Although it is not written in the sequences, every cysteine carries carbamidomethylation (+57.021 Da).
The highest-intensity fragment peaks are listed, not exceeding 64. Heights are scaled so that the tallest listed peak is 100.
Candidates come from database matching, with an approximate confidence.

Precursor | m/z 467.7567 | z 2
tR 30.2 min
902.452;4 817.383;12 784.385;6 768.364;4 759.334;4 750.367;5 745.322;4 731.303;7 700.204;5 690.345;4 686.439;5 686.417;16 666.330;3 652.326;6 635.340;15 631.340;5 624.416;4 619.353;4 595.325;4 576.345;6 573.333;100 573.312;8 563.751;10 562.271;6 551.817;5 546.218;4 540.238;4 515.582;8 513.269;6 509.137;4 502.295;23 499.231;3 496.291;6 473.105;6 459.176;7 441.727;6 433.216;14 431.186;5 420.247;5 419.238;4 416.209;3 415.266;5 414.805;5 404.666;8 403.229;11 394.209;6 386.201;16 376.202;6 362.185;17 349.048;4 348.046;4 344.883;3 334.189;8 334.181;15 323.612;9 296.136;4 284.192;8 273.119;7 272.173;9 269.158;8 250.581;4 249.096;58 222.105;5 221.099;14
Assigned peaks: y3 +LDR at 403.23, y4 +V at 502.30, y5 +A at 573.33, y6 +I at 686.42, b2 +(-17.03)-QH at 249.10, b3 +I at 362.19, b4 +A at 433.22, y2-NH3 at 273.12, y3-NH3 at 386.20, a2 at 221.10, a3 at 334.19
Suggested sequence: (-17.03)-QHIAVLDR
Probability: 98%
Modified residues: cyclisation to pyroglutamate on the N-terminus
Monoisotopic mass: 933.5032 Da
Precursor error: -4.7 ppm
Cleavages seen: 4 of 7
Species: Caulobacter vibrioides
Residues the ladder does not order: Q1-H2, L6-R8

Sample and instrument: Sample: Caulobacter vibrioides NA1000. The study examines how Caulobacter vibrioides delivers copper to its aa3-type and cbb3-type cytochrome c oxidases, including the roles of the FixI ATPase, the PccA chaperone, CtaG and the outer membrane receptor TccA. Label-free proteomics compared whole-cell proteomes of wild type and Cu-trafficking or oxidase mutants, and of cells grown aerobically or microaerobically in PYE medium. Sample details: strain: NA1000; material: whole cells. Digestion enzyme: trypsin. Acquired on timsTOF Pro.